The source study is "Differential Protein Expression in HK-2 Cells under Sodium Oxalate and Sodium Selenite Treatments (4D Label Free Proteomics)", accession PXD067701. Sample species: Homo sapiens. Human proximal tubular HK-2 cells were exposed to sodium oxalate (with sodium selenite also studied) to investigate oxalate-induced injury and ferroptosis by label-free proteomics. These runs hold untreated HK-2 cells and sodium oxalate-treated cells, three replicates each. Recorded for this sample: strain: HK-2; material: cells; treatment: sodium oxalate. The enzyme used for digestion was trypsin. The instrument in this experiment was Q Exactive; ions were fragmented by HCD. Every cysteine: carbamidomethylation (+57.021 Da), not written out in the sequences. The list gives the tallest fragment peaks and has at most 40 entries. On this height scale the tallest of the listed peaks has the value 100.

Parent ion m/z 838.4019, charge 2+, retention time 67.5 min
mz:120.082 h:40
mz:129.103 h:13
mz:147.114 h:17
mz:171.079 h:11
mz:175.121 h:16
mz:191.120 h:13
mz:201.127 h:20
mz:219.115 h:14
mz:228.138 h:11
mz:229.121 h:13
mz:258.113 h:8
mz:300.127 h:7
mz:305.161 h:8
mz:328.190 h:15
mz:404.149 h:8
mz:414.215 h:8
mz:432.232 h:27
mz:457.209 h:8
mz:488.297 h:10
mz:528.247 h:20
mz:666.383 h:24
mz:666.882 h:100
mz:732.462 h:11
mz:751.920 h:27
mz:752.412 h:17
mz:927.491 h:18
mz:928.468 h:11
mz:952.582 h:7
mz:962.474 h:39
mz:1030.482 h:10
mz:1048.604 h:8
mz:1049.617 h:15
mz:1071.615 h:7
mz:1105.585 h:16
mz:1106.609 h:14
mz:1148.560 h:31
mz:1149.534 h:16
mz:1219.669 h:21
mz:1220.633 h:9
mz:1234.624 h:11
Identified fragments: 147.114 (y1); 962.474 (y8); 1148.560 (y9); 229.121 (b2); 457.209 (b4); 528.247 (b5); 129.103 (y1-H2O); 201.127 (a2)
Assignment: DINNAWGCLEQVEK 90%
Mods: only the fixed ones | Elemental formula: C71H110N20O25S | Precursor error: +13.2 ppm | Protein: Alpha-actinin-1 (ACTN1, P12814) | Position in protein: 363-376 | Measured neutral mass: 1674.789 Da | Order not shown by the fragments: D1-I2, G7-E13